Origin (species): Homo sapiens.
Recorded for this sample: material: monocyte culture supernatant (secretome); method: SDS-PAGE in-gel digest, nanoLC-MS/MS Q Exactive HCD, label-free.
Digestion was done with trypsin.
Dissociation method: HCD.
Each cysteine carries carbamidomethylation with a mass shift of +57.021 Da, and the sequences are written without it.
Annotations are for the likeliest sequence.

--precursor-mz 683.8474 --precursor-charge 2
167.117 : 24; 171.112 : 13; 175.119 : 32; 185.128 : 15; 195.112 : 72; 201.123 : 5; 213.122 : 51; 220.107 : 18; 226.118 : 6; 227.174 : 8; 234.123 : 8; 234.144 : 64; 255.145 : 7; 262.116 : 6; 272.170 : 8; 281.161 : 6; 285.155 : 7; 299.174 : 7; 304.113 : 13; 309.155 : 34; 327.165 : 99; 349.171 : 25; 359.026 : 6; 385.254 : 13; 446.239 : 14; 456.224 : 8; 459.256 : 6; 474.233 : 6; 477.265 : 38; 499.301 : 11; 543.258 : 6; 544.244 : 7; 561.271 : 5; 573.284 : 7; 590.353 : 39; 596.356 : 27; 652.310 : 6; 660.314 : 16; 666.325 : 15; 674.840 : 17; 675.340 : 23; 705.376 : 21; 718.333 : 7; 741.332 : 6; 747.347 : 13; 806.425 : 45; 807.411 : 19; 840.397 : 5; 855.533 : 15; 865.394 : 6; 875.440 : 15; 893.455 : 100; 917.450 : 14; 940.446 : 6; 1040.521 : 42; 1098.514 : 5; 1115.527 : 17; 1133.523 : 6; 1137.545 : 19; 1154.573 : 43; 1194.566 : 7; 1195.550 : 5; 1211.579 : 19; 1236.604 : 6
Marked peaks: y2+ +SK at 234.144; y3+ +D at 349.171; y4+ +K at 477.265; y5+ +I at 590.353; y6+ +D at 705.376; y7+ +T at 806.425; y8+ +S at 893.455; y9+ +F at 1040.521; y10+ +N at 1154.573; y11+ +G at 1211.579; b2+ +(ac)-IG at 213.122; b3+ +N at 327.165; b4+ +F at 474.233; b5+ +S at 561.271; y4-H2O+ at 459.256; y8-H2O+ at 875.440; y10-NH3+ at 1137.545; y11-NH3+ at 1194.566; b2-H2O+ at 195.112; b3-H2O+ at 309.155; b4-H2O+ at 456.224; b5-H2O+ at 543.258; b5-NH3+ at 544.244; b10-H2O+ at 1115.527; a2+ at 185.128; a3+ at 299.174; a4+ at 446.239; parent-H2O++ at 674.840; int. NF-CO at 234.123; int. NF at 262.116; int. STD at 304.113; parent-H2O++ iso1 at 675.340
Possible sequences: {"(ac)-IGNFSTDIKDSK": "99%"}
Mods: acetylation on the N-terminus; Formula: C59H95N15O22; Mass error: +1.9 ppm; Share of listed intensity explained: 72%; Backbone bonds with an ion: 10 of 11; From protein: Plastin-2 (LCP1, P13796); Organism: Homo sapiens